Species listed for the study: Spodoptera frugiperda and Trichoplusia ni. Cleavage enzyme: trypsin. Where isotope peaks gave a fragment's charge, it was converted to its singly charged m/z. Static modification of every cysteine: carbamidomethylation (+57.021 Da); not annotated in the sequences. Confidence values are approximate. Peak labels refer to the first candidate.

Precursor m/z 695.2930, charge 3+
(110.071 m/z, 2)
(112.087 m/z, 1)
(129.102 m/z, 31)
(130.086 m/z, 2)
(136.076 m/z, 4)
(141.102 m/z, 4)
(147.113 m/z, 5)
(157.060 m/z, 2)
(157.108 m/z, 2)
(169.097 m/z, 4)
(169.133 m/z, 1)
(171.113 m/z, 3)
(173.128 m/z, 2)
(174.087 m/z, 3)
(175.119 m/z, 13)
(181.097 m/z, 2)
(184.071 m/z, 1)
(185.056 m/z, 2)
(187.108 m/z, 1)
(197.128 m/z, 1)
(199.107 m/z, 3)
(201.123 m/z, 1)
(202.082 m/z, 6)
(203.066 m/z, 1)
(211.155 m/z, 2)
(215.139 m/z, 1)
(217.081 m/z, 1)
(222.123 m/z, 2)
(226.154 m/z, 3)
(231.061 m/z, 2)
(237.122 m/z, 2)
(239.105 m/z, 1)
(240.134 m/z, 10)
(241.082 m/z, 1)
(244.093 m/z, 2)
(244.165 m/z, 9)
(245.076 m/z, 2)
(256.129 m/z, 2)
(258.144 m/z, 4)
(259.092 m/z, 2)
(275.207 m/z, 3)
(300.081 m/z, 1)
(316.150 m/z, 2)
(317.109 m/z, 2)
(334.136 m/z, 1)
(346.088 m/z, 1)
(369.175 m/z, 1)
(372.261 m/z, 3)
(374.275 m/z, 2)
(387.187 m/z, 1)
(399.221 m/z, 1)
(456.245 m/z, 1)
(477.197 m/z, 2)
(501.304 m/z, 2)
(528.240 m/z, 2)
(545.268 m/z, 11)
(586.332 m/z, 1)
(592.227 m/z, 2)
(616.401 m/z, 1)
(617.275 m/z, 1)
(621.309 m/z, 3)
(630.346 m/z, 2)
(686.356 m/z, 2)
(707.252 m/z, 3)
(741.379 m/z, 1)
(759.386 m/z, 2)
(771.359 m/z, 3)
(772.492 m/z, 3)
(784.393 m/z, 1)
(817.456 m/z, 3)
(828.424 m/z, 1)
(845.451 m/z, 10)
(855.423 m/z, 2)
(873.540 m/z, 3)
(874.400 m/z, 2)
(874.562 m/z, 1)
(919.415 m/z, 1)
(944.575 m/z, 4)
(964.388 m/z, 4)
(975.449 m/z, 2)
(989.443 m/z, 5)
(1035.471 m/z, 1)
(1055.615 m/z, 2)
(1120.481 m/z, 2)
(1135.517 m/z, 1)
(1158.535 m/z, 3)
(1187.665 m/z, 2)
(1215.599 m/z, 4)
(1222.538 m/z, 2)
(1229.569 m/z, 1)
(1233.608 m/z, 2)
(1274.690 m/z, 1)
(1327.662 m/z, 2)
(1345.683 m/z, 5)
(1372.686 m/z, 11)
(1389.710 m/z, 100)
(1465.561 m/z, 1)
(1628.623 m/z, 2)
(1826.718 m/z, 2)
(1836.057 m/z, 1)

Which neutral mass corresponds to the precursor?
The value is 2082.857 Da, the product of (m/z − 1.00728) and 3.

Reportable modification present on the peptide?
None to report.

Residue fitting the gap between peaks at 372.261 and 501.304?
With a residue mass of 129.043, glutamate (E) matches the gap of 129.043.

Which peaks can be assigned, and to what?
147.113 y1+ +K | 244.165 y2+ +P | 372.261 y3+ +K | 501.304 y4+ +E | 630.346 y5+ +E | 759.386 y6+ +E | 989.443 y8+ +DD | 1120.481 y9+ +M | 1465.561 y12+ +DDD | 1628.623 y13+ +Y | 1826.718 y15+ +PT | 258.144 b2+ +KE | 456.245 b4+ +PT | 964.388 b8+ | 129.102 y1-H2O+ | 130.086 y1-NH3+ | 226.154 y2-H2O+ | 741.379 y6-H2O+ | 240.134 b2-H2O+ | 169.097 b3-H2O++ | 136.076 imm Y

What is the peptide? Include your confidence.
KEPTYDDDMDDEEEKPK, 99%

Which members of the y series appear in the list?
y1, y2, y3, y4, y5, y6, y8, y9, y12, y13 and y15.

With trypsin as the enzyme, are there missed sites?
The sequence shows 1: after K1.

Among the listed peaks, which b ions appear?
b2, b4 and b8.

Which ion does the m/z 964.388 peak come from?
m/z 964.388 = b8+; the first 8 residues (KEPTYDDD), charge 1+.